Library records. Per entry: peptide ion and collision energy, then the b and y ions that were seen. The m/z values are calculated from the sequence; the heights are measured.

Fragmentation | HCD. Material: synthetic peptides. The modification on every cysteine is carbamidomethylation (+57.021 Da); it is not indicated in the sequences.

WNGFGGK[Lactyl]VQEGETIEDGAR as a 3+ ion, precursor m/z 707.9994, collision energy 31
```
175.119 3899 y1+
246.156 402 y2+
301.130 2004 b2+
303.178 9087 y3+
330.669 692 y6++
358.151 2424 b3+
410.193 2040 b7++
418.204 4929 y4+
459.727 83 b8++
474.225 1035 y9++
505.219 1141 b4+
547.247 10000 y5+
562.241 445 b5+
602.776 406 y11++
616.788 427 b11++
619.262 2352 b6+
660.331 6226 y6+
761.379 8750 y7+
780.879 82 y14++
788.376 109 b14++
819.378 2114 b7+
890.421 2720 y8+
911.434 116 y17++
918.447 1049 b8+
938.921 93 b17++
947.443 9077 y9+
968.456 289 y18++
1046.505 321 b9+
1076.485 5674 y10+
1175.548 200 b10+
1204.544 1700 y11+
1303.612 948 y12+
1361.612 367 b12+
1462.660 162 b13+
```

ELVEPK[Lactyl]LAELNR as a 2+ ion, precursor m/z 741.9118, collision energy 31
```
175.119 10000 y1+
243.134 8823 b2+
289.162 1103 y2+
342.202 3667 b3+
358.208 618 y6++
384.711 343 b6++
402.246 2463 y3+
441.253 98 b7++
506.793 6626 y8++
531.289 1351 y4+
602.326 2417 y5+
715.410 2634 y6+
881.498 641 b7+
1012.579 9780 y8+
1081.578 1053 b9+
1141.621 3496 y9+
1240.690 1000 y10+
```

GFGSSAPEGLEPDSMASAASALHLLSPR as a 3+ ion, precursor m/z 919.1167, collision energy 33
```
175.119 2252 y1+
205.097 2817 b2+
262.119 1633 b3+
272.172 3508 y2+
349.151 995 b4+
359.204 5107 y3+
361.719 1316 y6++
436.183 448 b5+
472.288 4055 y4+
507.220 1353 b6+
532.814 484 y10++
568.333 333 y11++
585.372 4646 y5+
647.367 466 y13++
712.888 468 y14++
722.431 7227 y6+
756.404 1450 y15++
813.917 555 y16++
835.515 3225 y7+
862.443 7500 y17++
903.421 688 b10+
906.552 2861 y8+
926.965 1429 y18++
993.584 6924 y9+
1012.018 1318 y20++
1032.463 844 b11+
1064.621 6724 y10+
1076.539 939 y21++
1125.065 8159 y22++
1135.658 4390 y11+
1160.584 586 y23++
1222.690 7632 y12+
1293.727 6904 y13+
1331.575 751 b14+
1424.768 2308 y14+
1511.800 3059 y15+
1626.827 981 y16+
1723.880 10000 y17+
1852.922 1180 y18+
```

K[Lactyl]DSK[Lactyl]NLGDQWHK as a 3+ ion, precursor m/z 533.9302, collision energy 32
```
147.113 4236 y1+
235.629 62 y3++
284.172 4536 y2+
299.658 432 y4++
302.153 646 b4++
316.150 3418 b2+
357.172 833 y5++
359.174 2437 b5++
385.683 1628 y6++
403.182 2915 b3+
415.716 813 b6++
442.225 1167 y7++
444.227 392 b7++
470.251 2421 y3+
598.310 1467 y4+
599.304 595 y9++
603.298 1959 b4+
642.820 1235 y10++
658.810 102 b10++
700.334 2041 y11++
713.337 2336 y5+
717.341 4092 b5+
727.339 213 b11++
770.358 10000 y6+
830.425 491 b6+
883.442 1588 y7+
887.447 285 b7+
997.485 1124 y8+
1130.532 101 b9+
```

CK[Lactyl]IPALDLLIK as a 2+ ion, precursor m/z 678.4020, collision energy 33
```
147.113 1926 y1+
260.197 937 y2+
373.281 596 y3+
486.365 1250 y4+
714.476 410 y6+
785.513 363 y7+
882.566 10000 y8+
995.650 2457 y9+
```

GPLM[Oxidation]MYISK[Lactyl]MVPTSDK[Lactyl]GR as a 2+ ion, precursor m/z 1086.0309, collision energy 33
```
155.081 1357 b2+
175.119 1777 y1+
232.140 587 y2+
268.166 1404 b3+
415.201 1279 b4+
432.257 3621 y3+
547.283 581 y4+
709.305 595 b6+
822.389 480 b7+
832.416 10000 y7+
931.484 2058 y8+
1062.525 1957 y9+
1262.641 1423 y10+
1349.673 4434 y11+
1462.757 1978 y12+
1625.820 687 y13+
1756.861 594 y14+
```

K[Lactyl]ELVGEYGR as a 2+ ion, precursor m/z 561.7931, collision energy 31
```
175.119 2964 y1+
232.140 756 y2+
330.166 7686 b2+
340.672 345 y6++
395.204 2152 y3+
443.250 5576 b3+
524.246 971 y4+
542.318 404 b4+
581.268 9331 y5+
599.340 38 b5+
680.336 6982 y6+
728.383 47 b6+
793.420 10000 y7+
922.463 3643 y8+
948.467 38 b8+
```

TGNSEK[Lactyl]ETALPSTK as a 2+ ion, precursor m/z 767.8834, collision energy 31
```
147.113 826 y1+
159.076 1201 b2+
248.160 1417 y2+
273.119 1160 b3+
335.193 989 y3+
360.151 1439 b4+
432.245 10000 y4+
460.204 60 b8++
489.194 400 b5+
523.790 200 y9++
545.329 1868 y5+
552.264 294 b10++
616.366 1281 y6+
689.310 633 b6+
717.414 1637 y7+
818.353 236 b7+
846.457 2216 y8+
919.400 287 b8+
990.437 743 b9+
1046.573 2345 y9+
1175.615 488 y10+
1262.647 759 y11+
1376.690 126 y12+
```

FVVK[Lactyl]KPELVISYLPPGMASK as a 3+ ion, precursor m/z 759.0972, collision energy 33
```
147.113 294 y1+
234.145 95 y2+
247.144 1938 b2+
295.652 149 y6++
305.182 157 y3+
344.178 812 y7++
346.213 215 b3+
436.222 160 y4+
493.244 412 y5+
507.305 323 b8++
546.329 583 b4+
556.839 404 b9++
590.297 1520 y6+
656.897 153 b11++
674.424 135 b5+
687.349 10000 y7+
800.433 1086 y8+
801.434 376 y15++
900.519 421 b7+
963.497 501 y9+
1013.603 871 b8+
1050.529 1061 y10+
1112.671 1122 b9+
1163.613 409 y11+
1225.755 173 b10+
1312.787 200 b11+
1601.861 140 y15+
```